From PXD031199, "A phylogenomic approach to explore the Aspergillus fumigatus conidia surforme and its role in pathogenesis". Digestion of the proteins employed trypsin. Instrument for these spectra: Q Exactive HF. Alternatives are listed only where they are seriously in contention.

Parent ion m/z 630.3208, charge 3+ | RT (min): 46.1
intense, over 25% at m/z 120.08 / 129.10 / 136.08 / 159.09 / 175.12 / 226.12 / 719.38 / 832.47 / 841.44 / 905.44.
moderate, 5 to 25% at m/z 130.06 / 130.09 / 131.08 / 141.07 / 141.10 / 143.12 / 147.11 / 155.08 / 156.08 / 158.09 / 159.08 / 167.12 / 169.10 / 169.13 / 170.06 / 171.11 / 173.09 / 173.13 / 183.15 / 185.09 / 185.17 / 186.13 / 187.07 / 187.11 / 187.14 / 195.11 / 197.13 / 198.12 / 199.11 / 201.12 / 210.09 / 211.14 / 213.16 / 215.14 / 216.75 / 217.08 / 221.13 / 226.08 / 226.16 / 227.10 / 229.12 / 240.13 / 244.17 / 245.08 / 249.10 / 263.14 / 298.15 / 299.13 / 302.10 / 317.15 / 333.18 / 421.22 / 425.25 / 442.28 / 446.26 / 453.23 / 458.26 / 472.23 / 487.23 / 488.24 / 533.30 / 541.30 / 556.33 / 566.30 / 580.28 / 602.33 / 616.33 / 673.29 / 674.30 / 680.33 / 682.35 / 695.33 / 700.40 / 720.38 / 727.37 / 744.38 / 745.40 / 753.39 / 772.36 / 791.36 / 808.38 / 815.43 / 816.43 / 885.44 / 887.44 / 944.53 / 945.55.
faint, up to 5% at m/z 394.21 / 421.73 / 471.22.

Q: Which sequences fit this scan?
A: {"VIKGWDEGVPQM[Oxidation]SLGEK": "very strong"}

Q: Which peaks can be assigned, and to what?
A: y1-H2O (129.10); y8-CH4SO (841.44); y8 (905.44); imm. W (159.09); y8 2+ (453.23); y1 (147.11); a2 (185.17); y8-CH4SO 2+ (421.22); y1-NH3 (130.09); b8 (885.44); y5 (533.30); y6 (680.33); y3 (333.18); y7 (808.38); b10 2+ (541.30); y7-NH3 (791.36); y4 (446.26); b2 (213.16); b6-NH3 (682.35); y8-H2O (887.44)

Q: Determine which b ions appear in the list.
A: b2, b8 and b10.

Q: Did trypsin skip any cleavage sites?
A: 1, namely after K3.

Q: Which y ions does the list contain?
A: y1, y3, y4, y5, y6, y7 and y8.